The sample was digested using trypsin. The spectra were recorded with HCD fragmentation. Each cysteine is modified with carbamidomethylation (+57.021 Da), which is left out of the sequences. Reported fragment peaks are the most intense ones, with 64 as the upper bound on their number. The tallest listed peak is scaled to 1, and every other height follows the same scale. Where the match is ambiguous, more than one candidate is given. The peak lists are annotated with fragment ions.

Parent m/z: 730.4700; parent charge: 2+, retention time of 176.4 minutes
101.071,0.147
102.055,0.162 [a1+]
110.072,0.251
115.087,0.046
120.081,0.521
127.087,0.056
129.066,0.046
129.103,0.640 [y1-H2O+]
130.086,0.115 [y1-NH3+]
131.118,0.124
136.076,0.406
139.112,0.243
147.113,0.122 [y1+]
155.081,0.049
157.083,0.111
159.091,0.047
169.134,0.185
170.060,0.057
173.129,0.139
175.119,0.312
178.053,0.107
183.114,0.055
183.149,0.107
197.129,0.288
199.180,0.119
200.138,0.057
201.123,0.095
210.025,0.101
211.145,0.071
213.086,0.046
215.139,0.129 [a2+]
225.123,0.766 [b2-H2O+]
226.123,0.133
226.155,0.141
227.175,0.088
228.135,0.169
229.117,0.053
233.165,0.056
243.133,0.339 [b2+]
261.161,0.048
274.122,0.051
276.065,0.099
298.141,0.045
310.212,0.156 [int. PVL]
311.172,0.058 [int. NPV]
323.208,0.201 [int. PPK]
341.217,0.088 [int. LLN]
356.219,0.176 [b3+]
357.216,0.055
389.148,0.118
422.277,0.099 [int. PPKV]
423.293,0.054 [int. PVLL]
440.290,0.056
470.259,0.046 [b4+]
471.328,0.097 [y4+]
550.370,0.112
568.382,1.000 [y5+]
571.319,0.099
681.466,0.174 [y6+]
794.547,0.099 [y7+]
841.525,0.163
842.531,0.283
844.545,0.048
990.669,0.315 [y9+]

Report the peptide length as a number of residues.
13 residues long.

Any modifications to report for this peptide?
Yes. Modification list: acetylation on the N-terminus.

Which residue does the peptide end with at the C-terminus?
K, that is, lysine.

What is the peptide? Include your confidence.
(ac)-SLLNPVLLPPKVK (secure, 99%)

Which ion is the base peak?
The m/z 568.382 peak is y5+, meaning the last 5 residues (PPKVK), charge 1+.

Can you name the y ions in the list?
y1, y4, y5, y6, y7 and y9.

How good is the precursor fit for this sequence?
We calculate m/z 730.4660, so the error is +5.5 ppm.